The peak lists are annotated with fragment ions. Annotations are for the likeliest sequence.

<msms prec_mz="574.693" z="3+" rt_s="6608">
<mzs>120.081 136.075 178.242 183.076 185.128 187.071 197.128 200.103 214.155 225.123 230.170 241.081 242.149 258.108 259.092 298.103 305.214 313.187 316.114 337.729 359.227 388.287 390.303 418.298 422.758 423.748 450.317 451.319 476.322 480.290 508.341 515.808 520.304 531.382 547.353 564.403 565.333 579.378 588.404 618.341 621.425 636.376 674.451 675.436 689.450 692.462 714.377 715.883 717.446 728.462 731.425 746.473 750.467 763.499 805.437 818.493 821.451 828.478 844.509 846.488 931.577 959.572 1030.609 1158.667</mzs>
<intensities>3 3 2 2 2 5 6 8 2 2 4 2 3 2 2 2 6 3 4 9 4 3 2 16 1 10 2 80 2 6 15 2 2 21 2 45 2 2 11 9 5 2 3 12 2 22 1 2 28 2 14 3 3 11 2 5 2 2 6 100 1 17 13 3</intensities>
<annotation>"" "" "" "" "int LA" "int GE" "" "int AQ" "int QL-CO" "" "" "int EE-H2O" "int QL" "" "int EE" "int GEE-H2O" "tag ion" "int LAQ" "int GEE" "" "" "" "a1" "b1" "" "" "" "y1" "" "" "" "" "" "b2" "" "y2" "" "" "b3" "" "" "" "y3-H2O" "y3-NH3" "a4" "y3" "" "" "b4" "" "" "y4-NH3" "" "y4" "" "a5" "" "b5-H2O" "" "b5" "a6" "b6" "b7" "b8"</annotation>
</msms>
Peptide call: [TMTpro]-LIGEELAQLK[TMTpro]
Conf.: 0.99
Theoretical neutral mass: 1721.0584 Da | Bonds covered: 9 of 9 | Source protein: Ataxin-3 (ATXN3, P54252) | Organism: Homo sapiens | Neutral mass: 1721.057 Da | Residues whose order the peaks leave open: none

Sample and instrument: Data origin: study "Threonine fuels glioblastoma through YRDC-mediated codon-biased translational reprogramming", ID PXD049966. Sampled organism(s): Homo sapiens. The sample: strain: GSC456; material: glioblastoma stem cells; health: glioblastoma; fraction: 04. Proteolysis was carried out with trypsin. Acquired on Orbitrap Fusion Lumos with HCD.